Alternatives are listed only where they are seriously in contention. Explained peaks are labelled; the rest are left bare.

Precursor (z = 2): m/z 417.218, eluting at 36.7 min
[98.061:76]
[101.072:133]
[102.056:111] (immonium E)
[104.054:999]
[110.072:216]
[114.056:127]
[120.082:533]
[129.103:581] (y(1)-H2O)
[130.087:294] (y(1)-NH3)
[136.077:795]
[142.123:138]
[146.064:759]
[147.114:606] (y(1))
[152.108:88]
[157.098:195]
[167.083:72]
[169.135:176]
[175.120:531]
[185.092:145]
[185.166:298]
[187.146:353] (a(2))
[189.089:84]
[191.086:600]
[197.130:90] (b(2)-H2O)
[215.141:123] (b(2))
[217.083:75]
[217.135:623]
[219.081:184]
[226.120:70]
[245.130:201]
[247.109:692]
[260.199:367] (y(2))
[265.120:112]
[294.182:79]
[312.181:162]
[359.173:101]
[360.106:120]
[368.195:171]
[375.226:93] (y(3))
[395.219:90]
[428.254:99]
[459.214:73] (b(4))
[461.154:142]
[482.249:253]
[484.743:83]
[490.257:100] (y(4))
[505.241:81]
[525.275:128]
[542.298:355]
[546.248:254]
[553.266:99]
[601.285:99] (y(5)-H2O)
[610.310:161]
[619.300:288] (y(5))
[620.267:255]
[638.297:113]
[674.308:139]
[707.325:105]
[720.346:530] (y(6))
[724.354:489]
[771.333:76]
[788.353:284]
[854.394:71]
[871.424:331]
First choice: LTEDDLK
Posterior probability: 90%
Bonds covered: 6 of 6
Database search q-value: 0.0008
Measured neutral mass: 832.421 Da
Residues the ladder does not order: none

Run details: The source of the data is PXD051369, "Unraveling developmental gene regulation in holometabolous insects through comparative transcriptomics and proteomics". The sample derives from Bombyx mori. Sample details: material: whole animal; time: egg, freshly laid (white); stage: egg. The protease here was trypsin. Instrument used: Orbitrap Exploris 480. Fragmentation used: HCD.